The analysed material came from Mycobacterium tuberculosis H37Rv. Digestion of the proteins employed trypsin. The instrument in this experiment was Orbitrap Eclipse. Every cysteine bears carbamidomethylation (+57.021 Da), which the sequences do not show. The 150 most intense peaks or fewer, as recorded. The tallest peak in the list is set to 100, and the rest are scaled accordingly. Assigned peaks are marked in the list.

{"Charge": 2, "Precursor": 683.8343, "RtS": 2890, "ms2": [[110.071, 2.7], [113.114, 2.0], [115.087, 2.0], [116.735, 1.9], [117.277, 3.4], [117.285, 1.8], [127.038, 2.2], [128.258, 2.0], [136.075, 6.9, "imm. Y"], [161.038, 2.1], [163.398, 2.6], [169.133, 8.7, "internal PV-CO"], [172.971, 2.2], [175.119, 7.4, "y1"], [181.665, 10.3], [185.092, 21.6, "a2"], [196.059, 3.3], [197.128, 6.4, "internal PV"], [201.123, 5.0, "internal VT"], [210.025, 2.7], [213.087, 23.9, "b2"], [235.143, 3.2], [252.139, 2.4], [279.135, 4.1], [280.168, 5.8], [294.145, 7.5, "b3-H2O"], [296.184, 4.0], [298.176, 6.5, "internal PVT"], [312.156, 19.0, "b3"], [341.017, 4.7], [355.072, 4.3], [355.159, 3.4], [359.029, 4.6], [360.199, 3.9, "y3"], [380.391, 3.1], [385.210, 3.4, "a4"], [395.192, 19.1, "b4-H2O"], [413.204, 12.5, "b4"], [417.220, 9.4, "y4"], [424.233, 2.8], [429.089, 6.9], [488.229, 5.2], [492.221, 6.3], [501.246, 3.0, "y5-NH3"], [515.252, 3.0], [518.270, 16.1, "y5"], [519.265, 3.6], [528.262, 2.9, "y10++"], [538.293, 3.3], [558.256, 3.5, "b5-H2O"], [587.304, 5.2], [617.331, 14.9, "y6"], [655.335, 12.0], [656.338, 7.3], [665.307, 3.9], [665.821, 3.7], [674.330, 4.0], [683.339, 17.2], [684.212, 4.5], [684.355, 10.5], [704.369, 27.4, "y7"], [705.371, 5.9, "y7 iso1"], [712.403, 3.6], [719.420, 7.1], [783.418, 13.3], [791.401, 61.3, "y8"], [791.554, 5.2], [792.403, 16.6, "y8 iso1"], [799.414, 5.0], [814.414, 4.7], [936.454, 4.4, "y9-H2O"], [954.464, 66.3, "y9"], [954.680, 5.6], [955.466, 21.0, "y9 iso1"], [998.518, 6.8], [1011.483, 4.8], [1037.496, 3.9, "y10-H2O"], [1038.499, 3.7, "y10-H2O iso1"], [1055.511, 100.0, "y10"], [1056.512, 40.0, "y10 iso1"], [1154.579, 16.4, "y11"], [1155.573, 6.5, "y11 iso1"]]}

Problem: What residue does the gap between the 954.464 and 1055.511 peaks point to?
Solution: Subtraction gives 101.047, which matches the residue mass of threonine (T) (101.048).

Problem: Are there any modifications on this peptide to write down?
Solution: Negative.

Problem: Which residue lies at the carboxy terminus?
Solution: R, that is, arginine.

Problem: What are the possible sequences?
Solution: DPVTYSSVTGGQR, very strong
Apparently also in the isolation window: PEQHPPITETTTGAASNGCPVVGHM[+15.9949]K, 4+, precursor 683.82. Ions: b3 355.159, y4 488.229, b4 492.221, y7 783.418, b7 799.414